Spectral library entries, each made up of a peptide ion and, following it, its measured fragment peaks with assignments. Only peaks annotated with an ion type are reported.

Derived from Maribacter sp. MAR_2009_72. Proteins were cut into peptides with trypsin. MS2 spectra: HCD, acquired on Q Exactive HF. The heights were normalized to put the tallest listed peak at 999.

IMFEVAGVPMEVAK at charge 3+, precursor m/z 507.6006
120.081[94] immonium F|129.102[173] y(1)-H2O+|130.086[58] y(1)-NH3+|147.113[85] y(1)+|200.139[31] y(2)-H2O+
201.105[132] internal PM-CO|201.124[31] y(2)-NH3+|217.138[104] a(2)+|218.149[100] y(2)+|228.136[33] internal VAG
229.099[141] internal PM|245.132[78] b(2)+|249.123[39] internal FE-CO|251.122[44] internal MF-CO|277.119[143] internal FE
279.117[50] internal MF|300.153[27] internal EVA|317.219[109] y(3)+|337.681[612] y(6)++|358.143[325] internal PME
360.159[49] internal MEV|376.188[104] internal FEV|392.196[29] b(3)+|408.157[93] internal MFE|428.249[39] y(4)-H2O+
446.262[128] y(4)+|457.211[168] internal VPME|521.243[75] b(4)+|528.248[87] internal PMEVA|577.302[210] y(5)+
620.311[64] b(5)+|656.341[32] y(6)-H2O+|674.353[999] y(6)+|748.370[52] b(7)+|830.439[77] y(8)+
Reliability: very high

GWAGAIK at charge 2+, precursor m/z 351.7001
84.081[155] immonium K-NH3|86.097[697] immonium L/I|129.102[238] y(1)-H2O+|130.087[178] y(1)-NH3+|147.113[518] y(1)+
159.092[87] immonium W|200.102[284] internal AGA|216.113[843] a(2)+|244.107[558] b(2)+|260.197[289] y(2)+
313.186[91] internal AGAI|314.678[82] y(6)-NH3++|388.255[223] y(4)+|459.292[999] y(5)+
Reliability: high

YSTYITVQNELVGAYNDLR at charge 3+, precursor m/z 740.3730
175.119[130] y(1)+|201.123[50] internal TV|215.139[66] internal IT|216.098[44] internal NE-CO|223.107[41] a(2)+
226.082[118] internal NE-H2O|228.134[60] internal VQ|243.109[59] internal QN|243.134[43] internal EL|244.092[134] internal NE
249.160[58] internal YI-CO|251.102[48] b(2)+|265.118[40] internal TY|277.156[42] internal YI|288.203[347] y(2)+
334.140[139] b(3)-H2O+|352.151[49] b(3)+|357.176[42] internal NEL|372.152[76] internal QNE|471.221[34] internal VQNE
487.216[34] a(4)+|497.202[36] b(4)-H2O+|515.211[35] b(4)+|517.270[67] y(4)+|610.286[38] b(5)-H2O+
680.335[171] y(5)+|751.374[134] y(6)+|808.394[999] y(7)+|907.463[469] y(8)+|1020.551[145] y(9)+
1199.558[77] b(10)+|1263.634[47] y(11)+
Reliability: very high

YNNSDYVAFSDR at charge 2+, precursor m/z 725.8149
120.081[173] immonium F|136.076[999] immonium Y|175.119[436] y(1)+|202.081[56] internal NS|229.093[78] internal NN
250.119[89] a(2)+|261.087[111] b(2)-NH3+|278.112[294] b(2)+|290.142[53] y(2)+|339.167[75] y(6)-NH3++
375.126[69] b(3)-NH3+|377.179[136] y(3)+|392.154[59] b(3)+|524.246[234] y(4)+|595.283[590] y(5)+
694.351[440] y(6)+|857.413[351] y(7)+|972.438[266] y(8)+|1059.469[310] y(9)+|1156.494[58] y(10)-NH3+
1173.518[356] y(10)+
Reliability: very high